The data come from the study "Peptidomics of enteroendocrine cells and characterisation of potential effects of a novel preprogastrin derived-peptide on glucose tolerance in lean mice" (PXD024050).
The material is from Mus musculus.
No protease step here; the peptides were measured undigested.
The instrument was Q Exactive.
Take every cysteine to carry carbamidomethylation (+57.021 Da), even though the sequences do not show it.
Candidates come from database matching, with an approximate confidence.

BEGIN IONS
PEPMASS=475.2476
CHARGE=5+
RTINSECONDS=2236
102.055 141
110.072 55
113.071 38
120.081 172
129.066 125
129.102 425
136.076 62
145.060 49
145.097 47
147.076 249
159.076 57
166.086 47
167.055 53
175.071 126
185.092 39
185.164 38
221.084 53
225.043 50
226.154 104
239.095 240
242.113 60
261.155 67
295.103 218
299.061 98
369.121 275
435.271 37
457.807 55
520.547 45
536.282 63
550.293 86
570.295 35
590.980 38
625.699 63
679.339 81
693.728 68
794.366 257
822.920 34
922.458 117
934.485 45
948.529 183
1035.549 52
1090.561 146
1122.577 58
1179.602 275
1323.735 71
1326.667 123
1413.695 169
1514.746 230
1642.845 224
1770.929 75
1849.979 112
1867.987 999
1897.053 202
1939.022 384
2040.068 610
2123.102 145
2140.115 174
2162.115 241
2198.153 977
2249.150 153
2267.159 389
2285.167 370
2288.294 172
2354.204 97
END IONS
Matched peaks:
102.055	immonium E
120.081	immonium F
145.060	int. SG
147.076	a2
159.076	int. GT
166.086	y1
175.071	b2
226.154	int. PK
435.271	y3
550.293	y4
590.980	y15+++
679.339	y5
794.366	y6
922.458	y7
934.485	y16++
1035.549	y8
1090.561	y20-H2O++
1122.577	y9
1179.602	y10
1326.667	y11
1413.695	y12
1514.746	y13
1642.845	y14
1770.929	y15
1849.979	y16-H2O
1867.987	y16
1939.022	y17
2040.068	y18
2123.102	y19-H2O
2198.153	y20
2267.159	y21-H2O
2285.167	y21
ID: SSGTTAPKKTSFGSLKDEDRIF
Confidence: 99%
Calculated monoisotopic mass: 2371.2020 Da; Mass error: -0.1 ppm; Matched intensity: 66%; Bond coverage: 19 of 21; Observed mass: 2371.202 Da